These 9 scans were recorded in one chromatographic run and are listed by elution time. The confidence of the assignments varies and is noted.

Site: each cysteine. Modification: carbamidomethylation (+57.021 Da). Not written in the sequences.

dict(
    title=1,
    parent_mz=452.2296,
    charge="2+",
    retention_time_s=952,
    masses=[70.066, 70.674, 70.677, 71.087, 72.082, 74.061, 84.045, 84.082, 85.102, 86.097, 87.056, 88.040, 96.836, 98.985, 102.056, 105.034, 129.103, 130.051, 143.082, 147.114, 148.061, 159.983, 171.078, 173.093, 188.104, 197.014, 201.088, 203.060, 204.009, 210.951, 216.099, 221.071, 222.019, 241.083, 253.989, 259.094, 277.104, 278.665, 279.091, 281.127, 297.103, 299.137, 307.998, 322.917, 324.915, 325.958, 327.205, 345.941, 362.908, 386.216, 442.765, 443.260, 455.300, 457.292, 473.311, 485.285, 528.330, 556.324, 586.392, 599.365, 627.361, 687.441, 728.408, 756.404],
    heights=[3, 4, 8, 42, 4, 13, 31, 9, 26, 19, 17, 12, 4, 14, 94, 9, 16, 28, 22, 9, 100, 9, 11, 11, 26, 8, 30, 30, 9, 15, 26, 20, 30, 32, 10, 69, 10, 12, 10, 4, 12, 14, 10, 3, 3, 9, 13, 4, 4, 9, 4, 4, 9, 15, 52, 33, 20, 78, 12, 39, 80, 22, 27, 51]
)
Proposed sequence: RGTAVAAEE 0.99
Molecular formula: C36H62N12O15 | Mass error: -1.2 ppm
Fragment assignments: 148.061: y(1), 102.056: immonium E, 627.361: b(7), 556.324: b(6), 259.094: y(2)-H2O, 756.404: b(8), 599.365: a(7), 485.285: b(5), 84.045: immonium E-H2O, 130.051: y(1)-H2O, 728.408: a(8), 528.330: a(6), 457.292: a(5), 74.061: immonium T, 278.665: b(6)++, 277.104: y(2), 386.216: b(4), 72.082: immonium V

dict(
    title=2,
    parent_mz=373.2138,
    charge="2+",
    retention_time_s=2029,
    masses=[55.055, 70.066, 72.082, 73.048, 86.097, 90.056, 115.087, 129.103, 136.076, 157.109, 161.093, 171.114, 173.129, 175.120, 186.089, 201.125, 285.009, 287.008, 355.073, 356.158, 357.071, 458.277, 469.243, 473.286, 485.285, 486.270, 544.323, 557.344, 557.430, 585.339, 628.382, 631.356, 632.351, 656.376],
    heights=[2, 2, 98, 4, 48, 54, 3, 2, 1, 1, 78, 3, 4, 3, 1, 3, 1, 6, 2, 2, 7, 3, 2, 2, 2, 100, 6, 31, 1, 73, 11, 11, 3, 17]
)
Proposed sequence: RLVESAA 0.50
Fragment assignments: 72.082: immonium V, 161.093: y(2), 585.339: b(5), 90.056: y(1), 86.097: immonium L/I, 557.344: a(5), 656.376: b(6), 628.382: a(6)

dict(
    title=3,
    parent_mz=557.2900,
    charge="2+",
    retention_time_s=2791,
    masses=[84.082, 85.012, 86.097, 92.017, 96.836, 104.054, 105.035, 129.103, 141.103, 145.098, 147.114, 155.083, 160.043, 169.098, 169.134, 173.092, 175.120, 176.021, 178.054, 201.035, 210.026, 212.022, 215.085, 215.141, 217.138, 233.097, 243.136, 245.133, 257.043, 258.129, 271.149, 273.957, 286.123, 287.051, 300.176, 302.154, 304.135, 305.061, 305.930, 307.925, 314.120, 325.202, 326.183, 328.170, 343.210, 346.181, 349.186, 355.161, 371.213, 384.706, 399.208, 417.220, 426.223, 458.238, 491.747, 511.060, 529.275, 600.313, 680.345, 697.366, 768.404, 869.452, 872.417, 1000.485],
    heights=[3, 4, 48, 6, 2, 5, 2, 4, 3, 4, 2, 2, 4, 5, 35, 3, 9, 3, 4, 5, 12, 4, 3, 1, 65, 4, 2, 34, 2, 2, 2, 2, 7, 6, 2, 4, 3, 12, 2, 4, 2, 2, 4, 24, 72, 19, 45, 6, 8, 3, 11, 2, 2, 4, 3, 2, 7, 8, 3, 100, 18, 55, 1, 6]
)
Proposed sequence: IMTAPAADPAR 0.99
Molecular formula: C47H80N14O15S | Mass error: +0.6 ppm
Fragment assignments: 697.366: y(7), 343.210: y(3), 217.138: a(2), 869.452: y(9), 86.097: immonium L/I, 349.186: y(7)++, 245.133: b(2), 328.170: b(3)-H2O, 346.181: b(3), 768.404: y(8), 399.208: b(4)-H2O, 175.120: y(1), 600.313: y(6), 286.123: int. MTA-H2O, 529.275: y(5), 1000.485: y(10), 355.161: int. PAAD, 169.098: int. AP, 104.054: immonium M, 145.098: int. TA-CO, 458.238: y(4), 326.183: y(3)-NH3, 233.097: int. MT, 173.092: int. TA, 215.085: int. MT-H2O, 141.103: int. AP-CO, 491.747: y(10)-H2O++, 384.706: y(8)++, 304.135: int. MTA, 680.345: y(7)-NH3, 426.223: y(9)-H2O++, 155.083: int. TA-H2O, 325.202: y(3)-H2O, 417.220: b(4)

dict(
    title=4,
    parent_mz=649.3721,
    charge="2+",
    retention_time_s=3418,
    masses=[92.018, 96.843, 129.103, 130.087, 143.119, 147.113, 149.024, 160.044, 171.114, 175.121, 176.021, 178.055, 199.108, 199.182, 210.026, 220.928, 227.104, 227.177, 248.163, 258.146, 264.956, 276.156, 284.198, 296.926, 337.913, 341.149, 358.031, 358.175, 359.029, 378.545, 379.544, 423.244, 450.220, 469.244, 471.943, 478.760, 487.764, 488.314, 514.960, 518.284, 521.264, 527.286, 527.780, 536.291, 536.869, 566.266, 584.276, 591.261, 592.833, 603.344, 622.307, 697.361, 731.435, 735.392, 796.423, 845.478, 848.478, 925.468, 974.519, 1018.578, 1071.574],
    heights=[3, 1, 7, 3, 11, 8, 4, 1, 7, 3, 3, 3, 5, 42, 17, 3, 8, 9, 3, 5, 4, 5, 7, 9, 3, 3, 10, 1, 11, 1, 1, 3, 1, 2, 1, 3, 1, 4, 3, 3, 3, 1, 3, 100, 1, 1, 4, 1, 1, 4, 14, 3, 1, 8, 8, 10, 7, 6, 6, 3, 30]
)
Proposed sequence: LIPENKDLVEK 0.99
Molecular formula: C58H100N14O19 | Mass error: +0.6 ppm
Fragment assignments: 536.291: y(9)++, 199.182: a(2), 1071.574: y(9), 845.478: y(7), 227.177: b(2), 147.113: y(1), 227.104: int. PE, 129.103: y(1)-H2O, 974.519: y(8), 276.156: y(2), 199.108: int. PE-CO, 258.146: y(2)-H2O, 488.314: y(4), 603.344: y(5), 341.149: int. PEN, 130.087: y(1)-NH3, 697.361: int. PENKDL, 527.780: y(9)-NH3++, 478.760: y(8)-H2O++, 423.244: y(7)++, 469.244: int. PENK, 592.833: y(10)++, 527.286: y(9)-H2O++, 487.764: y(8)++, 731.435: y(6), 358.175: int. NKD

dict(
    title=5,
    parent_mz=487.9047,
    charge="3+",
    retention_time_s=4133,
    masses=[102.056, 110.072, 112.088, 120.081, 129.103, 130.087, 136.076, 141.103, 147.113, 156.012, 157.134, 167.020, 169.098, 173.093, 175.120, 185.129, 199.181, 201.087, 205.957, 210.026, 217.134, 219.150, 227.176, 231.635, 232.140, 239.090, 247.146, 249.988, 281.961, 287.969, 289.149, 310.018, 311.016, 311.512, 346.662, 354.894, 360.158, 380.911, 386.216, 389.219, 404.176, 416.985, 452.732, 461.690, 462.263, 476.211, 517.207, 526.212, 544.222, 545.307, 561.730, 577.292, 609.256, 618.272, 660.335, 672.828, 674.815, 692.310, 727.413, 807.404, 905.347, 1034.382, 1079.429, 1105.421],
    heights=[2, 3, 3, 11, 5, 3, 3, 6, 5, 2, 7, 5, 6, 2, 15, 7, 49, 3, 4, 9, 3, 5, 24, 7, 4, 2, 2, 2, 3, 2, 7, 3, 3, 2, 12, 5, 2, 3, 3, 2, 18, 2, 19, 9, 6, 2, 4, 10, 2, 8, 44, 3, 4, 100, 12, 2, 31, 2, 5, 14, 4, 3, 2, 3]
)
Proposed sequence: ILLAEDDDDMRR 0.99
Molecular formula: C59H100N18O23S | Mass error: -0.5 ppm
Fragment assignments: 618.272: y(10)++, 199.181: a(2), 561.730: y(9)++, 674.815: y(11)++, 227.176: b(2), 404.176: y(6)++, 175.120: y(1), 346.662: y(5)++, 526.212: y(8)++, 461.690: y(7)++, 157.134: int. LA-CO, 289.149: y(4)++, 185.129: int. LA, 231.635: y(3)++, 462.263: y(3), 905.347: y(7)-NH3, 517.207: y(8)-H2O++, 201.087: int. AE, 112.088: immonium R-NH3, 1034.382: y(8)-NH3, 1105.421: y(9)-NH3, 577.292: y(4), 102.056: immonium E, 173.093: int. AE-CO

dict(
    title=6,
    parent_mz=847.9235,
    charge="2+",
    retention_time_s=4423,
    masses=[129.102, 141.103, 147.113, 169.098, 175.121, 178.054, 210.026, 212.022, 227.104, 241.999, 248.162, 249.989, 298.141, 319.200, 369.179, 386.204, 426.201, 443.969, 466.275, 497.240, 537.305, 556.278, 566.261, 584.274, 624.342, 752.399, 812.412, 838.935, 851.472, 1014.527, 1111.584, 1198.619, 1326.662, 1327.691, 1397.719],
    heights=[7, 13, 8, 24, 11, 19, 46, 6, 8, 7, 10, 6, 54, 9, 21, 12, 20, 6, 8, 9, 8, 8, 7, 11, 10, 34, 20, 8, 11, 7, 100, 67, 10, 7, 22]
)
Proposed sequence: APEAQSPYVGASAFATK 0.99
Molecular formula: C76H115N19O25 | Mass error: +0.8 ppm
Fragment assignments: 1111.584: y(11), 1198.619: y(12), 298.141: b(3), 752.399: y(8), 169.098: b(2), 1397.719: y(14), 369.179: b(4), 426.201: int. PEAQ, 812.412: y(16)++, 141.103: a(2), 584.274: b(6), 851.472: y(9), 1326.662: y(13), 248.162: y(2), 624.342: y(6), 319.200: y(3), 497.240: b(5), 147.113: y(1), 537.305: y(5), 838.935: parent-H2O++, 466.275: y(4), 556.278: a(6), 227.104: int. PE, 1014.527: y(10), 566.261: b(6)-H2O, 129.102: y(1)-H2O

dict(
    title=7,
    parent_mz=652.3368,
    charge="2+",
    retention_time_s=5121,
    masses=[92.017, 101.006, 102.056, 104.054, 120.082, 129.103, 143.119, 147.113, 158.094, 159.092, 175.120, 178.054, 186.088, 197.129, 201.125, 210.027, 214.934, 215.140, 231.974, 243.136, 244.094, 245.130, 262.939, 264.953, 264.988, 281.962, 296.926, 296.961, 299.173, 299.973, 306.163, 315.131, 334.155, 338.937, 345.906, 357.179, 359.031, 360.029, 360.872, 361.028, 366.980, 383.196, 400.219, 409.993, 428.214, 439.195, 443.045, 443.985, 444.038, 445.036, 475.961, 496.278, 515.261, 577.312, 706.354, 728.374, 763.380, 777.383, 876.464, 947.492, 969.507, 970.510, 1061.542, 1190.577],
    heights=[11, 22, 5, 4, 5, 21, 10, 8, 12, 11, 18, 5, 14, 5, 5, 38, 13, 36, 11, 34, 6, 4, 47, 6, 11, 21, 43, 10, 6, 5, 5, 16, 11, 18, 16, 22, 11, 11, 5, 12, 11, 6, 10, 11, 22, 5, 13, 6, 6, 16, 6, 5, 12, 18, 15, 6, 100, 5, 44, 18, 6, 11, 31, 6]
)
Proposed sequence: IENALGEAMLSR 0.99
Molecular formula: C54H94N16O19S | Mass error: -0.9 ppm
Fragment assignments: 763.380: y(7), 876.464: y(8), 215.140: a(2), 243.136: b(2), 1061.542: y(10), 357.179: b(3), 428.214: b(4), 175.120: y(1), 577.312: y(5), 947.492: y(9), 315.131: int. ENA, 706.354: y(6), 158.094: y(1)-NH3, 400.219: a(4), 299.173: int. NAL, 1190.577: y(11), 102.056: immonium E, 104.054: immonium M

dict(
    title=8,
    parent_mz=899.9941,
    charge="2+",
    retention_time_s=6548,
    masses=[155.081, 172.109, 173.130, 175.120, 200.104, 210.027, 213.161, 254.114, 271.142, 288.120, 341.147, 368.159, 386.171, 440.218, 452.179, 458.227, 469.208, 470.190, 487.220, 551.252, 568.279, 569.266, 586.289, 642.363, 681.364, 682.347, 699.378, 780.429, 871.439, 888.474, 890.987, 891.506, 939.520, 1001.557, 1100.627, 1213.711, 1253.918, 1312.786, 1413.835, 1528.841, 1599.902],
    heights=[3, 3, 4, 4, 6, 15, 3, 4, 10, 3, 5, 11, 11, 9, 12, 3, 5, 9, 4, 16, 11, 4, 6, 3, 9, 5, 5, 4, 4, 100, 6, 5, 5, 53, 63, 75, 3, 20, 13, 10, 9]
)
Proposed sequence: QAADTVIVIPNQNLFR 0.99
Molecular formula: C80H131N23O24 | Mass error: -0.0 ppm
Fragment assignments: 888.474: y(7), 1213.711: y(10), 1100.627: y(9), 1001.557: y(8), 1312.786: y(11), 1413.835: y(12), 386.171: b(4), 368.159: b(4)-H2O, 568.279: b(6)-H2O, 1528.841: y(13), 271.142: b(3), 1599.902: y(14), 681.364: b(7)-H2O, 470.190: b(5)-NH3, 890.987: parent-H2O++, 200.104: b(2), 586.289: b(6), 469.208: b(5)-H2O, 699.378: b(7), 682.347: b(7)-NH3, 780.429: b(8)-H2O, 871.439: y(7)-NH3, 569.266: b(6)-NH3, 175.120: y(1), 487.220: b(5), 254.114: b(3)-NH3, 288.120: int. ADT, 172.109: a(2), 213.161: int. VI

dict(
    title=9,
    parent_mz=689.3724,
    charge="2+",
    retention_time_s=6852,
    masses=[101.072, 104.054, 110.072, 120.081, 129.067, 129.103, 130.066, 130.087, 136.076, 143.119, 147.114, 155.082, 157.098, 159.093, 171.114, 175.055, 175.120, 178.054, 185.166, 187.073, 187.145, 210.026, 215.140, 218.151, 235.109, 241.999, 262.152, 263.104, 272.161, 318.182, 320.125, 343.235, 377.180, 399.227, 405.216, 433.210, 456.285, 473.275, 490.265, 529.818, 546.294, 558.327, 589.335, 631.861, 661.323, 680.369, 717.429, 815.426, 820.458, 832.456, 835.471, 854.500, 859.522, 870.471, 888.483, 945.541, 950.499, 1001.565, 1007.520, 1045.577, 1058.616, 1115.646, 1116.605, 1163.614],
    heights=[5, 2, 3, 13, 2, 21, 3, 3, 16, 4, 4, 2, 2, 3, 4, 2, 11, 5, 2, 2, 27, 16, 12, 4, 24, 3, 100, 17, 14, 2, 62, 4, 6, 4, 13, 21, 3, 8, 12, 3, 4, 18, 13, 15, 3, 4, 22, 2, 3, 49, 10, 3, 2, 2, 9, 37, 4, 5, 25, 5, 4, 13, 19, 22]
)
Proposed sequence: DFGLIDKVIDSR 0.99
Molecular formula: C61H100N16O20 | Mass error: +0.2 ppm
Fragment assignments: 262.152: y(2), 320.125: b(3), 832.456: y(7), 945.541: y(8), 235.109: a(2), 717.429: y(6), 433.210: b(4), 1116.605: b(10), 558.327: y(10)++, 263.104: b(2), 631.861: y(11)++, 405.216: a(4), 120.081: immonium F, 589.335: y(5), 1115.646: y(10), 490.265: y(4), 175.120: y(1), 888.483: b(8), 473.275: y(8)++, 377.180: y(3), 1001.565: b(9), 171.114: int. GL, 546.294: b(5), 143.119: int. GL-CO, 680.369: parent-H2O++, 399.227: int. GLID, 1058.616: y(9), 456.285: int. IDKV, 661.323: b(6), 529.818: y(9)++, 870.471: b(8)-H2O, 318.182: int. FGL, 815.426: y(7)-NH3

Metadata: Cleaved with trypsin. What were the spectra measured on? Q Exactive.